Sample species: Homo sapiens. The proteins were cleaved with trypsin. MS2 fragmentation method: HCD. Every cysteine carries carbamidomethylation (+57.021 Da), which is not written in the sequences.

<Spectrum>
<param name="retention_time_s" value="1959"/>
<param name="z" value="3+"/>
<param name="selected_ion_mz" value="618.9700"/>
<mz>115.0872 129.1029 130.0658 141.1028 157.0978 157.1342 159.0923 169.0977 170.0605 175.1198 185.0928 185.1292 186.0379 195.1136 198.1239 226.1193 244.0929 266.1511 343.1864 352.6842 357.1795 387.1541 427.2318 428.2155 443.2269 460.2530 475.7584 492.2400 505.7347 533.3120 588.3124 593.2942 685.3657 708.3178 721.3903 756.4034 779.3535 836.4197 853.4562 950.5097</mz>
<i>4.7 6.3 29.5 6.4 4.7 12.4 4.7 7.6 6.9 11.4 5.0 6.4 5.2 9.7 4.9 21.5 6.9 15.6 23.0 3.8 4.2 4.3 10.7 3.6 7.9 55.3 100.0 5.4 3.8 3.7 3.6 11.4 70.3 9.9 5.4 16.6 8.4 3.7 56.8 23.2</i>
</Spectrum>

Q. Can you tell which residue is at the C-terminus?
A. R, arginine.

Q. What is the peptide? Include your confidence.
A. ALQDMSSTAPPAPQPSTR
Confidence: very likely, 90%
Competing matches: none close

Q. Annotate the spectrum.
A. {"141.1028": "AP-CO internal", "157.0978": "PS-CO internal", "157.1342": "a2", "169.0977": "AP internal", "175.1198": "y1", "185.0928": "PS internal", "185.1292": "b2", "195.1136": "PP internal", "198.1239": "PQ-CO internal", "226.1193": "PQ internal", "244.0929": "QD internal", "266.1511": "APP internal", "343.1864": "y6^2", "357.1795": "LQD internal", "427.2318": "y8^2", "428.2155": "b4", "443.2269": "y4-NH3", "460.2530": "y4", "475.7584": "y9^2", "588.3124": "y5", "685.3657": "y6", "756.4034": "y7", "853.4562": "y8", "950.5097": "y9"}

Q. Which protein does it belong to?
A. Phosphatidylinositol 3,4,5-trisphosphate 5-phosphatase 2 (INPPL1, O15357), residues 285 to 302.